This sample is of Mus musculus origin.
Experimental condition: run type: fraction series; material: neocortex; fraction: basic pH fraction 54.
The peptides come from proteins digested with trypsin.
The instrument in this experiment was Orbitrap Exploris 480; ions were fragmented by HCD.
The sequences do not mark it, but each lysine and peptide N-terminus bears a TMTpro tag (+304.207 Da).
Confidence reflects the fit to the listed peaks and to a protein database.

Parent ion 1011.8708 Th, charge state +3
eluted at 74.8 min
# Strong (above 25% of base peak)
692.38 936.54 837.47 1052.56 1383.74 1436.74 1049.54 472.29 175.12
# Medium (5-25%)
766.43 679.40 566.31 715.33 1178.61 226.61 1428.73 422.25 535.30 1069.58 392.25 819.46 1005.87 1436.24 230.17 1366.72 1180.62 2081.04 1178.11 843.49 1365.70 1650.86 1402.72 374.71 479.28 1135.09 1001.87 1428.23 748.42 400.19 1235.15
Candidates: {"SSSISAVPSSQSLDSVQPEQSRPVTR": "probable"}
Elemental formula: C120[13C]7H214N36[15N]2O47; Error: +6.8 ppm; Matched intensity: 80%; Bond coverage: 12 of 25; Protein: Microtubule-associated tumor suppressor candidate 2 homolog (Mtus2, Q3UHD3); Position in protein: 841-866; Residues whose order the peaks leave open: P8-D14, S15-Q17, P18-E19, Q20-R22, P23-T25
Fragment assignments:
- y12++, 692.38
- b7, 936.54
- b6, 837.47
- y9-NH3, 1052.56
- y12, 1383.74
- y19++, 1049.54
- y4, 472.29
- y1, 175.12
- b5, 766.43
- b4, 679.40
- b3, 566.31
- y22++ iso1, 1178.61
- y7++, 422.25
- y9++, 535.30
- y9, 1069.58
- b1, 392.25
- b6-H2O, 819.46
- precursor-H2O+++, 1005.87
- y12-NH3, 1366.72
- y10-NH3, 1180.62
- y19-NH3, 2081.04
- y22++, 1178.11
- y7, 843.49
- b14, 1650.86
- b2, 479.28
- b5-H2O, 748.42
- internal PSSQ, 400.19